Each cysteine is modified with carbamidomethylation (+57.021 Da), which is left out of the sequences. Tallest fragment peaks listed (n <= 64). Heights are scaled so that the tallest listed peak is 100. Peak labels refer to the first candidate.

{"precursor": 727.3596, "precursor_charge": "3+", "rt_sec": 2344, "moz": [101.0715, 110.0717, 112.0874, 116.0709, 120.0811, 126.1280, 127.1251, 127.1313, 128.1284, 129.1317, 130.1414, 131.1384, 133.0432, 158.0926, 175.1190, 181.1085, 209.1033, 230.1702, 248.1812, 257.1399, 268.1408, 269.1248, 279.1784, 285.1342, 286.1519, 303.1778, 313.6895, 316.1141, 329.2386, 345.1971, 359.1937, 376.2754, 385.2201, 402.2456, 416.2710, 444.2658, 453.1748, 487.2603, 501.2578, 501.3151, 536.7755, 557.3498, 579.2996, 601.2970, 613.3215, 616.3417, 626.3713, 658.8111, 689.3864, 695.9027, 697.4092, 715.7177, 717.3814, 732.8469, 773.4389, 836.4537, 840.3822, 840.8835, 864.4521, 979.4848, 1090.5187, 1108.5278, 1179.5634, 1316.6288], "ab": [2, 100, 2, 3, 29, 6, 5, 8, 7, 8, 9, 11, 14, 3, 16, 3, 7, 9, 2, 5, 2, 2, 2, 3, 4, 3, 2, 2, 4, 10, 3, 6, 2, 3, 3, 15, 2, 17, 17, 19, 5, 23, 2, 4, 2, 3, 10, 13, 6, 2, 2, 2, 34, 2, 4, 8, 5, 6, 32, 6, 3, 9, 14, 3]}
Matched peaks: y1+ = 175.1190 | y2+ = 303.1778 | y3+ = 402.2456 | y4+ = 501.3151 | y5+ = 616.3417 | y6+ = 717.3814 | y6++ = 359.1937 | y7+ = 864.4521 | y8+ = 979.4848 | y9+ = 1108.5278 | y10+ = 1179.5634 | y11+ = 1316.6288 | b9++ = 536.7755 | b10++ = 601.2970 | b11++ = 658.8111 | b14++ = 840.3822 | y1-NH3+ = 158.0926 | y2-NH3+ = 286.1519 | y3-NH3+ = 385.2201 | y9-H2O+ = 1090.5187 | int(HA-CO) = 181.1085 | int(HA) = 209.1033 | int(FH-CO) = 257.1399 | int(FH) = 285.1342 | int(AED) = 316.1141 | int(HAED) = 453.1748 | Imm-Q = 101.0715 | Imm-H = 110.0717 | Imm-R-NH3 = 112.0874 | Imm-F = 120.0811 | Imm-C(cam) = 133.0432 | b14++ M+1 = 840.8835
Peptide call: TKDVICFHAEDFTDVVQR (90%)
Calculated monoisotopic mass: 2179.0368 Da | Explained intensity: 63% | Cleavages seen: 11 of 17 | Precursor neutral mass: 2179.057 Da | Order taken from the database: T1-F7

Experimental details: The sample derives from Homo sapiens. Recorded for this sample: strain: U1810; material: lung cancer cell line cells; time: 32 h after transfection; method: TMT-10plex, HiRIEF, Q Exactive. Which fragmentation method? HCD.